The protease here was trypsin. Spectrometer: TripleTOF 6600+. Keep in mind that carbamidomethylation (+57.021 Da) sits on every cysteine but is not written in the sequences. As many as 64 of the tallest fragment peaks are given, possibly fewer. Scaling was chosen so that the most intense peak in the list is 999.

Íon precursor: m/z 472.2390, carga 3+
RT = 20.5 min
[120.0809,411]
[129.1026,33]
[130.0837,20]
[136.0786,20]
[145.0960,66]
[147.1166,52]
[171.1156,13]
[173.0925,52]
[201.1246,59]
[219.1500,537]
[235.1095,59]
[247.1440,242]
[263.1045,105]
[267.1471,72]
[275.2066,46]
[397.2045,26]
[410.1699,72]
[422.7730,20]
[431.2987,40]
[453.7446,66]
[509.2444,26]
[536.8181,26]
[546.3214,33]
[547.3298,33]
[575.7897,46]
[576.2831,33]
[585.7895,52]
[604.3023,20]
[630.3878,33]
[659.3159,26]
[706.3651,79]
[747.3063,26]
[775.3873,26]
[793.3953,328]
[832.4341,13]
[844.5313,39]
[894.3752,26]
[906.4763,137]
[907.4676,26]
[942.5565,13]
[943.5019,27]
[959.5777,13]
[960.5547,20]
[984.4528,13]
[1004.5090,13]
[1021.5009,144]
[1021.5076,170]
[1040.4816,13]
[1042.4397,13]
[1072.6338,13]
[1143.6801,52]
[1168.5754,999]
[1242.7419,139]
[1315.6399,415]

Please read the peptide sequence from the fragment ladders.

Precursor: m/z 472.2390; charge: 3+; neutral mass: 1413.695 Da.

y series, read from the C-terminus, starting from water plus a proton (19.018):
y2 275.2066: +256.1888 = a gap consistent with K + K
y ion 431.2987: +156.0921 = a gap (could be R, or G + V, in either order)
y ion 546.3214: +115.0227 = D
y ion 706.3651: +160.0437 = C(+57.02)
y ion 793.3953: +87.0302 = S
y ion 906.4763: +113.0810 = L/I
y ion 1021.5009: +115.0246 = D
y ion 1168.5754: +147.0745 = F
y ion 1315.6399: +147.0645 = F
MH+ exceeds the last y ion by 99.06, corresponding to V

b series, read from the N-terminus, starting from a proton (1.007):
b2 247.1440: +246.1367 = a gap (could be F + V, in either order)
b4 509.2444: +262.1004 = a gap (could be D + F, or M + M, in either order)

What the steps support is VFFDLSCD[156.0921][256.1888]; they leave the rest open. L = Leu or Ile.

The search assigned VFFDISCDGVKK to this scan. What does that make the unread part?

GV accounts for the 156.0921 gap (calc. 156.090).
KK accounts for the 256.1888 gap (calc. 256.190).
The peptide's calculated mass is 1413.696 Da.

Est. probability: 99%
Assigned peaks: 120.08 = F immonium | 129.10 = y1-H2O | 130.08 = y1-NH3 | 201.12 = int. IS | 219.15 = a2 | 235.11 = int. FD-CO | 247.14 = b2 | 263.10 = int. FD | 275.21 = y2 | 397.20 = y7 2+ | 410.17 = int. FFD | 431.30 = y4 | 453.74 = y8 2+ | 509.24 = b4 | 546.32 = y5 | 575.79 = y10-H2O 2+ | 576.28 = y10-NH3 2+ | 604.30 = b5-H2O | 706.37 = y6 | 775.39 = y7-H2O | 793.40 = y7 | 906.48 = y8 | 1021.50 = y9 | 1168.58 = y10 | 1315.64 = y11